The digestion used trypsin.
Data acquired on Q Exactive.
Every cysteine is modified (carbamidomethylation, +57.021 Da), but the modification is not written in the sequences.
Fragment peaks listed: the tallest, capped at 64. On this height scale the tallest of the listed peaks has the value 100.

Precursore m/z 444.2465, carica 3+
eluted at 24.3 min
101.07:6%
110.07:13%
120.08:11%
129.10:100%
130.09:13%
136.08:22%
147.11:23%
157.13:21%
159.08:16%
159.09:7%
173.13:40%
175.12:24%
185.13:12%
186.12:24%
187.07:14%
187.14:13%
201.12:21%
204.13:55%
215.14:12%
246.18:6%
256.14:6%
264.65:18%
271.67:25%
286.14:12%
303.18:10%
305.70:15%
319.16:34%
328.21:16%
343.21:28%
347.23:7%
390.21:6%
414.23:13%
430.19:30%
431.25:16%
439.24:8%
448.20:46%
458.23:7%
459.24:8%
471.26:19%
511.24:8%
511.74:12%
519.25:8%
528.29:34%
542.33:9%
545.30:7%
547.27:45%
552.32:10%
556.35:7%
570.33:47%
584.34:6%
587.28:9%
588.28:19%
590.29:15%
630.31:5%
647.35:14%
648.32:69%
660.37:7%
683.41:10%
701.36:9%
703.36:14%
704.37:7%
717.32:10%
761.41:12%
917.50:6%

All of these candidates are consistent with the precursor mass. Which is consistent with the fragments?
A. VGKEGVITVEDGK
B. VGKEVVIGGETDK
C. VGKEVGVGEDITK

Answer: A

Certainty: confident, 99%
Marked peaks:
| m/z | ion |
|---|---|
| 147.11 | y1 |
| 204.13 | y2 |
| 319.16 | y3 |
| 448.20 | y4 |
| 547.27 | y5 |
| 648.32 | y6 |
| 761.41 | y7 |
| 917.50 | y9 |
| 471.26 | b5 |
| 570.33 | b6 |
| 683.41 | b7 |
| 130.09 | y1-NH3 |
| 186.12 | y2-H2O |
| 430.19 | y4-H2O |
| 630.31 | y6-H2O |
| 552.32 | b6-H2O |
| 129.10 | a2 |
| 542.33 | a6 |
| 159.08 | int EG-CO |
| 173.13 | int TV-CO |
| 187.07 | int EG |
| 187.14 | int IT-CO |
| 201.12 | int TV |
| 215.14 | int IT |
| 286.14 | int EGV |